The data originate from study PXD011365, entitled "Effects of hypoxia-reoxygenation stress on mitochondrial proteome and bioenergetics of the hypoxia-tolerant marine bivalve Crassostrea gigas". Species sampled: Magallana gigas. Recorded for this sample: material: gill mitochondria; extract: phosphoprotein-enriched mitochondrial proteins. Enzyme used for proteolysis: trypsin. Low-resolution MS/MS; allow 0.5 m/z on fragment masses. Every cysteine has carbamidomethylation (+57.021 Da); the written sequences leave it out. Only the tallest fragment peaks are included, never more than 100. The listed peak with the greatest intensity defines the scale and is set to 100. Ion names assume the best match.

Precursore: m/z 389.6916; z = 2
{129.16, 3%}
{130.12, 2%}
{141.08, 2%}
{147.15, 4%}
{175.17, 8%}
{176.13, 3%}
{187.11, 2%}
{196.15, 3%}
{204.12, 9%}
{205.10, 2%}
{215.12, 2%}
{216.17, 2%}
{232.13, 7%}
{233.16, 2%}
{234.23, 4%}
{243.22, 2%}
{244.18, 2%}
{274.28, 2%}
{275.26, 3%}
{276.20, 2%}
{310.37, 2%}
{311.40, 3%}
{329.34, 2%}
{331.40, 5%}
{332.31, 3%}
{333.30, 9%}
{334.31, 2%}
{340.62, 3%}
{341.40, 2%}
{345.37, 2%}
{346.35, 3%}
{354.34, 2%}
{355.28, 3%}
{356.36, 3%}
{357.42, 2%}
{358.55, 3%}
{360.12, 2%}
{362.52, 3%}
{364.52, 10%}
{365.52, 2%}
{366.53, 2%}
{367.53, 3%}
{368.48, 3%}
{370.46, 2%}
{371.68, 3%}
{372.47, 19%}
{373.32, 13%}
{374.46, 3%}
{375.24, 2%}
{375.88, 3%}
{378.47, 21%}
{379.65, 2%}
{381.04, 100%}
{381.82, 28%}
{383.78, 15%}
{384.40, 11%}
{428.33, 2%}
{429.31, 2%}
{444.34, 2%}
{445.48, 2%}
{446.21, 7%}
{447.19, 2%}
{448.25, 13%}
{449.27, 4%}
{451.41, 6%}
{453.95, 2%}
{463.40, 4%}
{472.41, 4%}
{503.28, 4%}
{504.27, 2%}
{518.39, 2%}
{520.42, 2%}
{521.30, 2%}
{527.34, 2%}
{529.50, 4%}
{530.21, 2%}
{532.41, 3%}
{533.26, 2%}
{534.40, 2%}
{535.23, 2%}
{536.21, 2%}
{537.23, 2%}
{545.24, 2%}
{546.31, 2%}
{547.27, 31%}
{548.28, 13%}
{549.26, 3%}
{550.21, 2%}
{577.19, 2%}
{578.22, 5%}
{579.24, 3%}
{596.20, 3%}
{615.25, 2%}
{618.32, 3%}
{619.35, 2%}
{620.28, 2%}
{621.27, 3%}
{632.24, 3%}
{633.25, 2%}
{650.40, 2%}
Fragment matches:
147.15 y1+ +K
204.12 y2+ +G
503.28 y5+ +GIE
547.27 a5+
333.30 y3+ or b3+
381.04 parent-H2O++
504.27 y5+ 13C
Likeliest peptide: QM(ox)GIEGK - 60%; alternatively PFSNEGK - 30%; alternatively M(ox)KGDSPK - 10%
Measured neutral mass: 777.369 Da